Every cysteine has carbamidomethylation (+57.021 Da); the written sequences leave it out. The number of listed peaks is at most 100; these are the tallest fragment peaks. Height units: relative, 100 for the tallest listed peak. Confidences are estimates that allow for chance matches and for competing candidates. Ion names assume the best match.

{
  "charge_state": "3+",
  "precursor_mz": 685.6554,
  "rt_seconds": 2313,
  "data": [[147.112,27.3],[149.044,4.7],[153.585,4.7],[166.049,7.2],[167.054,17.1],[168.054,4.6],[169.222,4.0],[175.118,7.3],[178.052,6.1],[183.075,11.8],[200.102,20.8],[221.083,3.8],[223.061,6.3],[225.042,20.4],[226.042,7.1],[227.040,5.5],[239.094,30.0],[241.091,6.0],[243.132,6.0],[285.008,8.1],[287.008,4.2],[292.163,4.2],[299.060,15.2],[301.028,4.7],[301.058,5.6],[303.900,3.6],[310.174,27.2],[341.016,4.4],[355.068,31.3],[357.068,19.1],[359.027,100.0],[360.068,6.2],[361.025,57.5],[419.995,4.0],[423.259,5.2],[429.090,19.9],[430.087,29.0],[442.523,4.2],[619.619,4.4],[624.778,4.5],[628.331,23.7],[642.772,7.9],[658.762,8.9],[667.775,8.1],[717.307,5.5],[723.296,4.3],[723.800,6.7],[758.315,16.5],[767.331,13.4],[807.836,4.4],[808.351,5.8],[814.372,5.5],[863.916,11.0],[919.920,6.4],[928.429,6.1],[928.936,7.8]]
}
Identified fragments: y1 +K (147.112), y2 +Y (310.174), y3 +L (423.259), y14++ (863.916), y15++ +E (928.429), b2 +AQ (200.102), b12++ (723.800), b13++ +S (767.331), y2-H2O (292.163), y15-NH3++ (919.920), b2-NH3 (183.075), b13-H2O++ (758.315), b14-H2O++ (807.836), b14-NH3++ (808.351), y15++ M+1 (928.936)
Shortlist: {"AQEGHITRDDCYSVLYK": "fairly high, 90%"}
Modifications: only the fixed ones | Molecular formula: C88H135N25O30S | Monoisotopic mass: 2053.9527 Da | Source protein: PIN domain-containing protein (NITMOv2_3173, A0A0K2GG26) | Protein positions: 53-69 | Precursor neutral mass: 2053.944 Da | Residues whose order the peaks leave open: A1-Q2, G4-Y12

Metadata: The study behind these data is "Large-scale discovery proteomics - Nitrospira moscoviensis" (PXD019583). Biological source: Nitrospira moscoviensis. The protease used was trypsin. The measurements were made on Q Exactive.